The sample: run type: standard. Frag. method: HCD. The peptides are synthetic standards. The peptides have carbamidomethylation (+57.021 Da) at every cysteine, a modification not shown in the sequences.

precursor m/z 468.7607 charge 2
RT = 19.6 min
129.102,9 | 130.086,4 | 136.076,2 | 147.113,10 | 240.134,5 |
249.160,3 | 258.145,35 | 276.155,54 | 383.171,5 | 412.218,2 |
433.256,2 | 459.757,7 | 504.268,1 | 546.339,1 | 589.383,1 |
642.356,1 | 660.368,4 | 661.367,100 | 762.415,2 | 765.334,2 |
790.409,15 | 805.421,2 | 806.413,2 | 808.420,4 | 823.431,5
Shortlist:
  IYRIDEK | 99%
Molecular formula: C42H69N11O13; Calculated monoisotopic mass: 935.5076 Da; Mass error: -0.8 ppm; Matched intensity: 93%; Order not fixed by the main ion series: none
Peak annotations: y1 at 147.11, y2 at 276.16, y4 at 504.27, y5 at 660.37, y6 at 823.43, y6^2 at 412.22, b3 at 433.26, b4 at 546.34, b5 at 661.37, b6 at 790.41, y1-18 at 129.10, y1-17 at 130.09, y2-18 at 258.15, y5-18 at 642.36, y6-18 at 805.42, a2 at 249.16, a6 at 762.42, precursor-18^2 at 459.76, immonium Y at 136.08